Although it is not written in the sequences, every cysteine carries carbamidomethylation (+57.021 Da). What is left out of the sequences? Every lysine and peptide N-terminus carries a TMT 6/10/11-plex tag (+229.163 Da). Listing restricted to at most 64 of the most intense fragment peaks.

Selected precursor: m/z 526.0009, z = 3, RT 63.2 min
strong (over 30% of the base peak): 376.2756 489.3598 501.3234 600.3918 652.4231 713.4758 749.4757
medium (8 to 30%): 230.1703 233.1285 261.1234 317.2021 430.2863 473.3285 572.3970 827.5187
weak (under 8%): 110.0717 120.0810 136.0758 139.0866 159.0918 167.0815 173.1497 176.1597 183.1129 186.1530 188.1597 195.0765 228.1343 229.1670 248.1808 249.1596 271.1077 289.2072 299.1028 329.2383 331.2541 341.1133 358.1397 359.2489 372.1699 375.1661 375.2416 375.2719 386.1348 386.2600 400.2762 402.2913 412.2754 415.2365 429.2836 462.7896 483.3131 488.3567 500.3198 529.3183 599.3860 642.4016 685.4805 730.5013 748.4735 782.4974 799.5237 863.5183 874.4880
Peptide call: SLAVLNPYIK [99%]
Modifications: only the fixed ones; Precursor error: +0.5 ppm; Intensity explained: 88%; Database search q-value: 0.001; Organism: Mus musculus; Order taken from the database: none
Peaks accounted for: 136.0758 imm. Y | 228.1343 int. LN | 230.1703 whole tag | 233.1285 int. PY-CO | 261.1234 int. PY | 289.2072 a1+ | 317.2021 b1+ | 359.2489 y1-NH3+ | 375.1661 int. NPY | 375.2416 y4++ | 376.2756 y1+ | 402.2913 a2+ | 412.2754 b2-H2O+ | 430.2863 b2+ | 473.3285 a3+ | 483.3131 b3-H2O+ | 489.3598 y2+ | 501.3234 b3+ | 572.3970 a4+ | 600.3918 b4+ | 652.4231 y3+ | 685.4805 a5+ | 713.4758 b5+ | 749.4757 y4+ | 799.5237 a6+ | 827.5187 b6+ | 863.5183 y5+

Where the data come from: The sample derives from Mus musculus. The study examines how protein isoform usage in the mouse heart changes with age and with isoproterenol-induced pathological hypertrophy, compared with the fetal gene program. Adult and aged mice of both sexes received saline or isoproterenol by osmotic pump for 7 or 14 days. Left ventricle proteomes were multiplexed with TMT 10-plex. Sample conditions: strain: C57BL/6J; material: heart left ventricle. Proteins were proteolysed with trypsin. The instrument in this experiment was Q Exactive; ions were fragmented by HCD.